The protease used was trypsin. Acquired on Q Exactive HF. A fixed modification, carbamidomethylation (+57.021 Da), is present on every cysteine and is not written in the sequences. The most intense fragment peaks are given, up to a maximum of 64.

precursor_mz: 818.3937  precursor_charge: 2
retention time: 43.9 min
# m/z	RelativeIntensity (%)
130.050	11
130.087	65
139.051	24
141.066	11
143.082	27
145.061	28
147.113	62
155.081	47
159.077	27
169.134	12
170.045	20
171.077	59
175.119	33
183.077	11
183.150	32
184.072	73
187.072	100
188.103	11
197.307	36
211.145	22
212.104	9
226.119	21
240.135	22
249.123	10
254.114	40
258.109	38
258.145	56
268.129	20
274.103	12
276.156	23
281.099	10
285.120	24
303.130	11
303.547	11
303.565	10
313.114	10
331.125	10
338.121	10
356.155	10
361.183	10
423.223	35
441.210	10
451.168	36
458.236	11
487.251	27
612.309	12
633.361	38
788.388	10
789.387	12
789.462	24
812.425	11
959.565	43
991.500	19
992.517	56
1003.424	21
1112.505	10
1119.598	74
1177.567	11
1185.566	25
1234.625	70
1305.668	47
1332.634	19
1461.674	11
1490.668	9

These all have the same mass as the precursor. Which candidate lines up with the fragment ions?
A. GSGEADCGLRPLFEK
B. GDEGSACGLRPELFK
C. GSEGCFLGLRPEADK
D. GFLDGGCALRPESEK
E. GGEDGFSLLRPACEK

Which one? A, GSGEADCGLRPLFEK. Matched b and y ions by option: 12 for A, 6 for B, 5 for C, 2 for D and 2 for E.

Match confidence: 99%
Peak identities: 1119.598 (y9); 184.072 (b3-H2O); 1234.625 (y10); 130.087 (y1-NH3); 147.113 (y1); 258.145 (y2-H2O); 1305.668 (y11); 959.565 (y8); 633.361 (y5); 258.109 (internal GEA); 423.223 (y3); 145.061 (b2); 789.462 (y6); 276.156 (y2); 1003.424 (b10); 274.103 (internal SGE); 303.130 (a4); 331.125 (b4); 313.114 (b4-H2O)